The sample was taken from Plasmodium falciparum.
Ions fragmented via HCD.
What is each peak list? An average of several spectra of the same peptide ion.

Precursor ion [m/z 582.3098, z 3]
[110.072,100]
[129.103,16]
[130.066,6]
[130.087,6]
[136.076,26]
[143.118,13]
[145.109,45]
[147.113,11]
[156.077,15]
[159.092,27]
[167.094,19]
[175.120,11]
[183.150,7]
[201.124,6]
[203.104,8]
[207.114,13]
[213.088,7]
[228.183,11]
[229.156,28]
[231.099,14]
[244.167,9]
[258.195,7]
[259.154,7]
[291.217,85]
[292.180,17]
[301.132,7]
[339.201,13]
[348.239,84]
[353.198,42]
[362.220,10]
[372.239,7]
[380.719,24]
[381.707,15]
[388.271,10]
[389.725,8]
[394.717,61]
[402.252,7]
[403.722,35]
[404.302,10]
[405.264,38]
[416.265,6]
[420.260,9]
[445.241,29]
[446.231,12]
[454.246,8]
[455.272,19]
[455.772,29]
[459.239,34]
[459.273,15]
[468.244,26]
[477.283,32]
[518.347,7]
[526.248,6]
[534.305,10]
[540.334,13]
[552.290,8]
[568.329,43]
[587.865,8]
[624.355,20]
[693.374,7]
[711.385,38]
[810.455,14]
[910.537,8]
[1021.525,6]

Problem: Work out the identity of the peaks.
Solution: 291.217 = y1, 348.239 = y2, 477.283 = y3, 624.355 = y4, 711.385 = y5, 810.455 = y6, 292.180 = b1, 405.264 = b2, 568.329 = b3, 353.198 = b4²⁺, 403.722 = b5²⁺, 468.244 = b6²⁺, 459.273 = y3-H2O, 693.374 = y5-H2O, 394.717 = b5-H2O²⁺, 459.239 = b6-H2O²⁺, 552.290 = b8-H2O²⁺, 540.334 = a3, 203.104 = internal TE-CO, 213.088 = internal TE-H2O, 231.099 = internal TE, 301.132 = internal YH, 110.072 = H immonium, 136.076 = Y immonium, 145.109 = whole tag

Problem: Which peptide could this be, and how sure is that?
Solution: [+144.1021]-FIYHTEVSFEGK[+144.1021] (confident, 99%)

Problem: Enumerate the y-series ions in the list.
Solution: y1, y2, y3, y4, y5 and y6.

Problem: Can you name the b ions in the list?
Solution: b1, b2, b3, b4, b5 and b6.

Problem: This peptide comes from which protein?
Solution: T-cell immunomodulatory protein homolog (PFE1445c, Q8I3H7), residues 130 to 141.